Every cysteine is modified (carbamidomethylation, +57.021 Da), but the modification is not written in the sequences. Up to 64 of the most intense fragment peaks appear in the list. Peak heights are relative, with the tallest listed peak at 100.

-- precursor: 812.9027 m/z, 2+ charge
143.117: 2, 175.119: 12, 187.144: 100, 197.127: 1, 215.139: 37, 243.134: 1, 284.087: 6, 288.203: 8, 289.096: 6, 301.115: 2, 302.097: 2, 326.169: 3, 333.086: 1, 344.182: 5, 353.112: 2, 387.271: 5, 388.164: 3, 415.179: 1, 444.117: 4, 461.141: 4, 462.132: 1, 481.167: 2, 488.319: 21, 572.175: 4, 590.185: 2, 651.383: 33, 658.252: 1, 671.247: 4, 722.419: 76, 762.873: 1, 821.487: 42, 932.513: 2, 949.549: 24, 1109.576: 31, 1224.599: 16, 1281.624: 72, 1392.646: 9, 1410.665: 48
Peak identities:
y1	175.12
y2	288.20
y3	387.27
y4	488.32
y5	651.38
y6	722.42
y7	821.49
y8	949.55
y9	1109.58
y10	1224.60
y11	1281.62
y12	1410.67
b2	215.14
b3	344.18
y8-NH3	932.51
y12-H2O	1392.65
b2-H2O	197.13
b3-H2O	326.17
b6-H2O	658.25
a2	187.14
int LE	243.13
int EGD-H2O	284.09
int CQ	289.10
int EGD	302.10
int GDC	333.09
int CQV	388.16
int LEGD	415.18
int GDCQ	461.14
int EGDC	462.13
Best hit: TLEGDCQVAYTVIR, confident, 99%
Chemical formula: C69H113N19O24S; Share of listed intensity explained: 96%; Bonds covered: 12 of 13; Observed mass: 1623.791 Da

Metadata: organism=Caenorhabditis elegans. Recorded for this sample: material: whole worm lysate, RNA bait pulldown; time: gravid adult; medium: NGM plates with E. coli HB101. Protein cleavage by trypsin. Acquisition instrument: Q Exactive. Peaks come from MaxQuant's processed lists, in which most multiply charged fragments are given as 1+.